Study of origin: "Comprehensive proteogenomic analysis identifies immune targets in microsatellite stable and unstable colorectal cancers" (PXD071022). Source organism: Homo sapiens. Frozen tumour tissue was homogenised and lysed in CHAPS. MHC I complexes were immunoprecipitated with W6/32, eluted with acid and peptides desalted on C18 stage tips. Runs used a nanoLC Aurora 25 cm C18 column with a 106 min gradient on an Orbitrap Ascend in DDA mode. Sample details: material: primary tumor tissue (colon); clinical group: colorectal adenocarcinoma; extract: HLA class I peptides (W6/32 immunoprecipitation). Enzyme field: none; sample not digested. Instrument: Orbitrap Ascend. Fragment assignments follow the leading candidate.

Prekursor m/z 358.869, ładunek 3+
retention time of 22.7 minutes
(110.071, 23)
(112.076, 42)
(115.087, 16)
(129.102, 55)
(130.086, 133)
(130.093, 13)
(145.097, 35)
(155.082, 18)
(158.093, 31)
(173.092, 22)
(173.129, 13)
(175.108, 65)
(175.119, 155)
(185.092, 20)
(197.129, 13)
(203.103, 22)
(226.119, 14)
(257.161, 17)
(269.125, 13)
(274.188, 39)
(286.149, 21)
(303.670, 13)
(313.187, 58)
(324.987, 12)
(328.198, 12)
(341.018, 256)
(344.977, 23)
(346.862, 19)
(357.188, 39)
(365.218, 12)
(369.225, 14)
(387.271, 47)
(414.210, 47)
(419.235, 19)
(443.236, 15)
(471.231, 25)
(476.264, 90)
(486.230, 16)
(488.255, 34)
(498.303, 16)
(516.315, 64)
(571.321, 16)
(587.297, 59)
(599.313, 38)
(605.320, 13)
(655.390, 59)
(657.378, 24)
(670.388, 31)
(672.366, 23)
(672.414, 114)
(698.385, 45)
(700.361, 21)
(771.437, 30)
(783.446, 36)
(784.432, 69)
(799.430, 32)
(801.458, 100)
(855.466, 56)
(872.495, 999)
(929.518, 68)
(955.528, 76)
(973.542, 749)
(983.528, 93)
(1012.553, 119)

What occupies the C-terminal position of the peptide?
The residue is arginine (R).

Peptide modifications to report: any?
Nope.

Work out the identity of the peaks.
175.119 = y1 +R | 274.188 = y2 +V | 387.271 = y3 +I | 516.315 = y4 +E | 672.414 = y5 +R | 801.458 = y6 +E | 872.495 = y7 +A | 973.542 = y8 +T | 203.103 = b2 +TT | 158.093 = y1-NH3 | 257.161 = y2-NH3 | 498.303 = y4-H2O | 655.390 = y5-NH3 | 328.198 = y5-NH3++ | 783.446 = y6-H2O | 784.432 = y6-NH3 | 855.466 = y7-NH3 | 955.528 = y8-H2O | 185.092 = b2-H2O | 175.108 = a2 | 145.097 = internal TA-CO | 155.082 = internal TA-H2O | 173.092 = internal TA | 286.149 = internal ER | 357.188 = internal AER | 486.230 = internal AERE

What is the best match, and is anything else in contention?
TTAEREIVR
Confidence: almost certain

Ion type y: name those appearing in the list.
y1, y2, y3, y4, y5, y6, y7 and y8.

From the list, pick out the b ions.
b2.